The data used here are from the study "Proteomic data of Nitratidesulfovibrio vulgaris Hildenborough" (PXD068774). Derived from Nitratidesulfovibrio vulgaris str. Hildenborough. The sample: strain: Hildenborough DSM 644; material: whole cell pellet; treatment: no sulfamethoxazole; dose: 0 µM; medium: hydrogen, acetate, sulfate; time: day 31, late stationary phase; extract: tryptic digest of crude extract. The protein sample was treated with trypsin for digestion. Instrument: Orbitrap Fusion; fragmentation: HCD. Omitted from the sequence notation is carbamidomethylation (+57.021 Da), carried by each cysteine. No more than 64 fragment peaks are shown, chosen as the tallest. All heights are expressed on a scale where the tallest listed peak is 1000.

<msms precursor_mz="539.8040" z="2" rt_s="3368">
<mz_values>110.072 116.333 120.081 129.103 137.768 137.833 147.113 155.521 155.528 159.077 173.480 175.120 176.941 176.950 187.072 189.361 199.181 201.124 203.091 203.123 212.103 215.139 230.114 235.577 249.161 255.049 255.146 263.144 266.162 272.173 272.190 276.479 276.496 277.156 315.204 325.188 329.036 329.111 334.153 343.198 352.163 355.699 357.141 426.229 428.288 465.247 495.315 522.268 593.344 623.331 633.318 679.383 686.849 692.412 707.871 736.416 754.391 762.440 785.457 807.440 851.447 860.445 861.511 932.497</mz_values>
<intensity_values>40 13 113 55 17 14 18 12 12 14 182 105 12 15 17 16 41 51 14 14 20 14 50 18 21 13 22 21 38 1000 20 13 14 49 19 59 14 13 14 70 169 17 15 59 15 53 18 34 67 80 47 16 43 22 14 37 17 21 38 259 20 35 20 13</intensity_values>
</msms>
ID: GATLIHVDPR (99%)
Formula: C47H79N15O14 | Theoretical neutral mass: 1077.5931 Da | Explained intensity: 61% | Bonds covered: 7 of 9 | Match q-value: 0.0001 | Neutral mass: 1077.593 Da
Peak assignments:
y1: 175.120
y2: 272.173
y5: 623.331
y6: 736.416
b3: 230.114
b4: 343.198
b6: 593.344
b7: 692.412
b8: 807.440
y2-NH3: 255.146
b3-H2O: 212.103
b4-H2O: 325.188
a4: 315.204
int TL: 215.139
int HVD: 352.163
int IHVD: 465.247
immonium H: 110.072